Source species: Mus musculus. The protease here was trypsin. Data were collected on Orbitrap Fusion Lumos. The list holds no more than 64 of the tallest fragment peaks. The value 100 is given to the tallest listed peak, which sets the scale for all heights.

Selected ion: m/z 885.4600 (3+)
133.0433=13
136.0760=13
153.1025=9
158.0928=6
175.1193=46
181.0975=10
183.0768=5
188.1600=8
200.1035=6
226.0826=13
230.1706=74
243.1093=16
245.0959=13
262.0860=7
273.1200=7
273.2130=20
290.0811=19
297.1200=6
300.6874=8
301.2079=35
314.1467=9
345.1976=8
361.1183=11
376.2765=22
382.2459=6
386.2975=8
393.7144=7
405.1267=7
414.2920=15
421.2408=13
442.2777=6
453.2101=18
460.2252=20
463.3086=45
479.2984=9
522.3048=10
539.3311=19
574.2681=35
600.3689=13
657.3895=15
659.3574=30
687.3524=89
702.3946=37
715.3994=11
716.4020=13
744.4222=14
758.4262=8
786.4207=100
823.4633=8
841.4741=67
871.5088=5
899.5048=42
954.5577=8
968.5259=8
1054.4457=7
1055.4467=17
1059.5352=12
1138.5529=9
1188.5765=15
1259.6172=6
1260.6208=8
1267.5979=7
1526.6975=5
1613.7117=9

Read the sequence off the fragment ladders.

Converting the precursor at m/z 885.4600 (3+) to neutral mass gives 2653.358 Da.

y ladder as read from the C-terminus, with water plus a proton (19.018) as the base:
y1 376.2765: +357.2587 = K(+229.16)
y2 463.3086: +87.0321 = S
y3 600.3689: +137.0603 = H
y4 657.3895: +57.0206 = G
y5 744.4222: +87.0327 = S
y6 841.4741: +97.0519 = P
y7 954.5577: +113.0836 = L/I
The last y ion falls 1699.81 short of MH+, which corresponds to an open gap

b ions in order from the N-terminus, measured from a proton (1.007):
b1 345.1976: +344.1903 = D with the terminal +229.16
b2 460.2252: +115.0276 = D
b ion 574.2681: +114.0429 = tentatively N, or G + G
b ion 687.3524: +113.0843 = L/I
b ion 786.4207: +99.0683 = V
b ion 899.5048: +113.0841 = L/I
b ion 1059.5352: +160.0304 = C(+57.02)
b ion 1188.5765: +129.0413 = E
b ion 1259.6172: +71.0407 = A

Given the precursor mass, the b ion at 1259.6172 and the y ion at 954.5577 break bonds that are 441.20 apart: an open gap

Putting the steps together: [TMT6plex]-DD[114.0429]LVLC[Carbamidomethyl]EA[441.20]LPSGHSK[TMT6plex]. This is not a full sequence. I and L are not distinguished.

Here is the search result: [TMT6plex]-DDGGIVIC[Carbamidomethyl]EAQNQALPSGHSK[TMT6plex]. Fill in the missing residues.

Gap 114.0429 -> GG (114.043)
Gap 441.20 -> QNQA (441.197)
Its calculated mass is 2653.354 Da, and the precursor gives 2653.358.

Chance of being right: 99%
Matched peaks: 133.04 (immonium C(cam)); 200.10 (int AQ); 230.17 (cleaved tag); 243.11 (int QN); 262.09 (int C[Carbamidomethyl]E-CO); 290.08 (int C[Carbamidomethyl]E); 300.69 (y3++); 314.15 (int AQN); 345.20 (b1); 361.12 (int C[Carbamidomethyl]EA); 376.28 (y1); 421.24 (y6++); 460.23 (b2); 463.31 (y2); 574.27 (b4); 600.37 (y3); 657.39 (y4); 659.36 (a5); 687.35 (b5); 744.42 (y5); 758.43 (a6); 786.42 (b6); 823.46 (y6-H2O); 841.47 (y6); 871.51 (a7); 899.50 (b7); 954.56 (y7); 1059.54 (b8); 1188.58 (b9); 1259.62 (b10); 1260.62 (b10 isotope)